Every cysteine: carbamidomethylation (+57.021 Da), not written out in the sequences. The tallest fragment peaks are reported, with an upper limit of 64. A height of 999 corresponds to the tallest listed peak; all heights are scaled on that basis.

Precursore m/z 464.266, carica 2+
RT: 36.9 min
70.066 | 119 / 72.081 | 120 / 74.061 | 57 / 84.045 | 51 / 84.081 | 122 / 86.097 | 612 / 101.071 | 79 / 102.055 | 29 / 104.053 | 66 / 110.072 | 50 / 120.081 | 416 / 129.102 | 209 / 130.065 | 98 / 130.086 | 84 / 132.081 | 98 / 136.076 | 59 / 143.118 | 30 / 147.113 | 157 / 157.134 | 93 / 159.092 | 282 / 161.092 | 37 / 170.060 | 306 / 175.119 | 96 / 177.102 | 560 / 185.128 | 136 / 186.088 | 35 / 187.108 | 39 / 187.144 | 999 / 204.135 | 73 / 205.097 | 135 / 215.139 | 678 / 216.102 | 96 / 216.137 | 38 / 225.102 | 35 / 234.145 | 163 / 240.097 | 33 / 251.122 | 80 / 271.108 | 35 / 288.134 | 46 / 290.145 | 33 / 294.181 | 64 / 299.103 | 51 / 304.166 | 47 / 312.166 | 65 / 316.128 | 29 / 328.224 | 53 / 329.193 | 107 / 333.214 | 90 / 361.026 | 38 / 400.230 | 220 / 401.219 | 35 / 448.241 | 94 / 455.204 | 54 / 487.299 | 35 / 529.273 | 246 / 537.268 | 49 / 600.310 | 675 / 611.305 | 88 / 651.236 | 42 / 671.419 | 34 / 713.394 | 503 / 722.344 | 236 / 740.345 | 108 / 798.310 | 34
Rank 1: TLIAEAPGR - 0.99
Mods: none; Elemental formula: C40H70N12O13; Monoisotopic mass: 926.5185 Da; Measured neutral mass: 926.517 Da; Stretches of unproven order: T1-L2, P7-G8
Fragment matches:
imm(P)	70.07
a_1	74.06
imm(E-H2O)	84.05
imm(L/I)	86.10
imm(E)	102.06
internal-IA-CO	157.13
y_1	175.12
internal-IA	185.13
a_2	187.14
b_2	215.14
y_3-NH3	312.17
b_3	328.22
y_3	329.19
y_4	400.23
y_5	529.27
y_6	600.31
y_7	713.39
Likely co-fragmented peptide: WEYDVSK (2+), giving y_1 147.11, y_2 234.15, b_2 316.13, y_3 333.21, y_4 448.24, y_5 611.31, y_6 740.35

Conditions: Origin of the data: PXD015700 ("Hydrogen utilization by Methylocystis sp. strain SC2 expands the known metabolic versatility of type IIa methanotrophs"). Material from Methylocystis hydrogenophila was analysed. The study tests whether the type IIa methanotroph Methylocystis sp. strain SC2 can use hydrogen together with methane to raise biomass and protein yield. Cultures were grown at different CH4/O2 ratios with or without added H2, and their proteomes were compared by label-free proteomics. Sample conditions: strain: SC2; material: cells. Enzymatic digestion was performed using trypsin. Instrument used: Q Exactive.